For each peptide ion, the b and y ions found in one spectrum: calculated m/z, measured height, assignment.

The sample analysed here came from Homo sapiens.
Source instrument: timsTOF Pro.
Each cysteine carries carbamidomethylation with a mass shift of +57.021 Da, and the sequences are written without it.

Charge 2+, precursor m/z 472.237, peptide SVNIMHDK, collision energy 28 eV
[301.151,94] [b3]  [399.199,72] [y3]  [530.239,41] [y4]  [643.323,100] [y5]  [757.366,96] [y6]  [797.361,75] [b7]
[856.435,66] [y7]

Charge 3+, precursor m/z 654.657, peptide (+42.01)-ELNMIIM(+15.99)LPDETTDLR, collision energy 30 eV
[252.642,100] [y4++]  [403.230,45] [y3]  [504.278,55] [y4]  [530.228,50] [b4]  [605.325,43] [y5]  [782.391,33] [y13++]
[849.395,45] [y7]  [946.448,40] [y8]  [1059.532,13] [y9]

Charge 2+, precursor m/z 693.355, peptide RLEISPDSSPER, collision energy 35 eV
[575.278,58] [y5]  [696.404,61] [b6]  [811.431,97] [b7]  [874.390,77] [y8]  [985.495,66] [b9]  [1211.590,100] [b11]

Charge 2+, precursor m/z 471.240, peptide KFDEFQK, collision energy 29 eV
[275.171,65] [y2]  [391.198,51] [b3]  [422.240,44] [y3]  [520.240,78] [b4]  [666.309,35] [y5]  [667.309,49] [b5]
[813.378,100] [y6]

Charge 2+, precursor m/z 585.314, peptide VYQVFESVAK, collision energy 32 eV
[263.139,40] [b2]  [391.198,13] [b3]  [404.250,24] [y4]  [490.266,3] [b4]  [533.293,16] [y5]  [680.361,54] [y6]
[779.430,77] [y7]  [907.488,100] [y8]  [1070.552,15] [y9]

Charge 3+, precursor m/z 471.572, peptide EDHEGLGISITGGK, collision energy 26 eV
[204.134,63] [y2]  [362.203,100] [y4]  [382.136,51] [b3]  [475.287,40] [y5]  [511.178,29] [b4]  [562.320,83] [y6]
[568.200,55] [b5]  [675.404,48] [y7]  [681.284,59] [b6]  [732.425,54] [y8]  [738.305,65] [b7]  [851.389,54] [b8]

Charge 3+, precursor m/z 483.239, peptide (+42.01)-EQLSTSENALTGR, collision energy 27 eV
[316.180,68] [y6++]  [333.188,69] [y3]  [446.272,59] [y4]  [517.309,67] [y5]  [518.257,100] [y10++]  [1002.437,29] [b9]

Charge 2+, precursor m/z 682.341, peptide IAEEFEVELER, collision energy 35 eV
[314.171,33] [b3]  [417.246,23] [y3]  [443.214,39] [b4]  [546.288,63] [y4]  [590.282,18] [b5]  [645.357,44] [y5]
[719.325,34] [b6]  [774.399,90] [y6]  [818.393,42] [b7]  [921.468,100] [y7]  [1050.510,12] [y8]  [1179.553,30] [y9]
[1250.590,12] [y10]

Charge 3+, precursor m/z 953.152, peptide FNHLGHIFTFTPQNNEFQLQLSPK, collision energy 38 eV
[331.198,55] [y3]  [444.282,40] [y4]  [480.779,55] [y8++]  [512.262,46] [b4]  [534.275,73] [b9++]  [572.340,33] [y5]
[607.809,76] [b10++]  [658.333,72] [b11++]  [659.344,32] [y11++]  [685.424,51] [y6]  [706.342,100] [b6]  [770.888,67] [b13++]
[771.899,73] [y13++]  [813.483,54] [y7]  [819.426,29] [b7]  [822.423,52] [y14++]  [884.931,53] [b15++]  [949.453,47] [b16++]
[960.551,7] [y8]  [966.494,25] [b8]  [1020.015,32] [y17++]  [1022.987,48] [b17++]  [1067.542,14] [b9]  [1087.016,23] [b18++]
[1089.594,33] [y9]  [1143.558,5] [b19++]  [1203.637,44] [y10]  [1214.611,65] [b10]  [1264.130,72] [b21++]  [1307.646,39] [b22++]
[1315.658,27] [b11]  [1317.680,42] [y11]  [1542.791,36] [y13]

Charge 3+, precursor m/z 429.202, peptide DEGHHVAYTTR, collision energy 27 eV
[245.077,8] [b2]  [276.167,9] [y2]  [288.612,13] [b5++]  [302.098,6] [b3]  [377.214,34] [y3]  [424.225,12] [y7++]
[439.157,22] [b4]  [492.754,16] [y8++]  [521.265,10] [y9++]  [540.278,69] [y4]  [576.216,53] [b5]  [585.786,6] [y10++]
[611.315,100] [y5]  [675.284,7] [b6]  [710.383,79] [y6]  [746.322,9] [b7]  [847.442,46] [y7]

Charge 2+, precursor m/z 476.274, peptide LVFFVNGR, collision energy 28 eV
[346.183,40] [y3]  [445.252,81] [y4]  [592.320,100] [y5]  [739.389,61] [y6]  [838.457,19] [y7]

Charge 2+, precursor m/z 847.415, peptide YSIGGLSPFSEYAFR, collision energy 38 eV
[251.103,97] [b2]  [322.187,67] [y2]  [393.224,42] [y3]  [478.230,63] [b5]  [556.288,49] [y4]  [591.314,45] [b6]
[678.346,43] [b7]  [685.330,100] [y5]  [922.467,59] [b9]  [1016.484,93] [y8]  [1103.516,62] [y9]  [1216.600,55] [y10]
[1273.621,59] [y11]  [1330.643,41] [y12]